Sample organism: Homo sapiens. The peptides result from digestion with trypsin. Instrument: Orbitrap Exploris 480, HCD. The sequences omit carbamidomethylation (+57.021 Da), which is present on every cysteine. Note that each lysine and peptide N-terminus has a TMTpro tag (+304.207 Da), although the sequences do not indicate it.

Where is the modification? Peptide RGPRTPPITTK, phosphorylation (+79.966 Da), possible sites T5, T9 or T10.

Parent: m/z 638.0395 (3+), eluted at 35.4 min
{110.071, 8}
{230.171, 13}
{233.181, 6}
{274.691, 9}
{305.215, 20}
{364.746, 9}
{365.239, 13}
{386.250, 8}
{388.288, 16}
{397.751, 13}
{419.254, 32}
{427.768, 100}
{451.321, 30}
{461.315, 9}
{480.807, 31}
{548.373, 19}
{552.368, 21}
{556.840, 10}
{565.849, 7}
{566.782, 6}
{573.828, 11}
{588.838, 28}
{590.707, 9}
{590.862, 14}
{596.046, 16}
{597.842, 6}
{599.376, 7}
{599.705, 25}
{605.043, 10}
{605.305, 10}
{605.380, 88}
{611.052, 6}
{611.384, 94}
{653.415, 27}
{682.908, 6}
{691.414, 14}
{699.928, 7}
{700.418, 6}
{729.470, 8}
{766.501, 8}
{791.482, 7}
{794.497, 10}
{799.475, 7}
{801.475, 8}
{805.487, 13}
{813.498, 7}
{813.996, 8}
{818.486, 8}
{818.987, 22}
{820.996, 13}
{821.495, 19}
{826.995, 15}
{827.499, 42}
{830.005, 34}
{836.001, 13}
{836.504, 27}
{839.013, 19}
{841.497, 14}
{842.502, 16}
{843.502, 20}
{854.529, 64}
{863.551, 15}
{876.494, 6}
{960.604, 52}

T5, not T9, is consistent with y6^2 at 480.807, y3 at 653.415 and y6 at 960.604. The evidence from y6^2 at 480.807, y3 at 653.415 and y6 at 960.604 fits T5 and not T10. It sits on T5: RGPRT(ph)PPITTK.

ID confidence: near certain, 99%
Assigned peaks:
- y1, 451.32
- y2, 552.37
- y3, 653.42
- y4, 766.50
- y5, 863.55
- y6, 960.60
- y6^2, 480.81
- b1, 461.32
- b4^2, 386.25
- b5-98, 854.53
- b5-98^2, 427.77
- p-98^3, 605.38
- whole tag, 305.22